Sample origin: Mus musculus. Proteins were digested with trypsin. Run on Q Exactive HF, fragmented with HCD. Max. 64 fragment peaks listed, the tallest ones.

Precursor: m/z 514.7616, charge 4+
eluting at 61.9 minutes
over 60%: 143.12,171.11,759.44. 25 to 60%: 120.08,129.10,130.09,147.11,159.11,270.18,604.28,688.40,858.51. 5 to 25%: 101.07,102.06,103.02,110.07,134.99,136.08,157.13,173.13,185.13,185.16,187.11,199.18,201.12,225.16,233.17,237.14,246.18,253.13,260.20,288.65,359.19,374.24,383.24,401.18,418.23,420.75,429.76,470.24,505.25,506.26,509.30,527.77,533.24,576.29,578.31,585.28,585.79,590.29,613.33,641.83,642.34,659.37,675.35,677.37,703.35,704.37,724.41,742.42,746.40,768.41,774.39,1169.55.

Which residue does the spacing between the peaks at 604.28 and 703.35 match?
That is a gap of 99.07, so it matches valine (V) (residue mass 99.07).

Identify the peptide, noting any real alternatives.
DNRFAVALDSDQNNIHVK 99%

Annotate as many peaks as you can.
y1 = 147.11 | y2 = 246.18 | y3 = 383.24 | y6 = 724.41 | y9(2+) = 527.77 | y10 = 1169.55 | y10(2+) = 585.28 | b4 = 533.24 | b5 = 604.28 | b6 = 703.35 | b7 = 774.39 | y1-H2O = 129.10 | y1-NH3 = 130.09 | y7-NH3(2+) = 418.23 | a4 = 505.25 | a5 = 576.29 | imm Q = 101.07 | imm H = 110.07 | imm F = 120.08